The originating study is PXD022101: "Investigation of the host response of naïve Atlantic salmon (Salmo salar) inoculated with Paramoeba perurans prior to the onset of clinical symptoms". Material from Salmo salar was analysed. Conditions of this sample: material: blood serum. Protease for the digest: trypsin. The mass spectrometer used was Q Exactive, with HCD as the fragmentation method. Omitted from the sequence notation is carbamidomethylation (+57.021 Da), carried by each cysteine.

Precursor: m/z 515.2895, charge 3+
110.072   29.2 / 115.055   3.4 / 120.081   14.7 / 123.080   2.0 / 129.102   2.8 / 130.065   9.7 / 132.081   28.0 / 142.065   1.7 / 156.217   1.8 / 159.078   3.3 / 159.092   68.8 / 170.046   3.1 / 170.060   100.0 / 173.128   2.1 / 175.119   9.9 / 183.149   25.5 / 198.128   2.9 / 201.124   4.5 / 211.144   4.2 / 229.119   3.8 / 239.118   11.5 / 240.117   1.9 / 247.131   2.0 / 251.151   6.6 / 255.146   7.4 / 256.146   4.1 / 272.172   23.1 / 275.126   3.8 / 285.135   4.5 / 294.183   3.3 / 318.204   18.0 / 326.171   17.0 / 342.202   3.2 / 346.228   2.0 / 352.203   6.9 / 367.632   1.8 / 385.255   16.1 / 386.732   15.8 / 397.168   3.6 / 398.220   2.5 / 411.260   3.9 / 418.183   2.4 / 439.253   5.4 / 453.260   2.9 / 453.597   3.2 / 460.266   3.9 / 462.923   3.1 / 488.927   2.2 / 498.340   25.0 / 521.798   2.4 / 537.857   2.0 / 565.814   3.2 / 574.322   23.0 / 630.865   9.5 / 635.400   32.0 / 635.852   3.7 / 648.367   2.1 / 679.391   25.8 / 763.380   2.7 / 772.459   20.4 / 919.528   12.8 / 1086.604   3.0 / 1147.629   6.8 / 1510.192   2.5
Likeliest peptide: WPIDLFHHLLPR - 99%
Modifications: none
Monoisotopic mass: 1542.8460 Da
Error: +0.5 ppm
Explained intensity: 67%
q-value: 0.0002
Measured neutral mass: 1542.847 Da
Fragment matches:
y(1) +R	175.119
y(2) +P	272.172
y(3) +L	385.255
y(4) +L	498.340
y(5) +H	635.400
y(5)++	318.204
y(6) +H	772.459
y(6)++	386.732
y(7) +F	919.528
y(7)++	460.266
y(9) +DL	1147.629
y(9)++	574.322
y(10)++ +I	630.865
y(11)++ +P	679.391
y(11)+++	453.260
y(2)-NH3	255.146
y(9)-NH3++	565.814
a(2)	256.146
internal-PI-CO	183.149
internal-ID-CO	201.124
internal-PI	211.144
internal-ID	229.119
internal-HH-CO	247.131
internal-HL	251.151
internal-HH	275.126
internal-FH	285.135
internal-PID	326.171
internal-IDL	342.202
internal-LFH	398.220
internal-PIDL	439.253
imm H	110.072
imm F	120.081
imm W	159.092
y(11)+++ isotope	453.597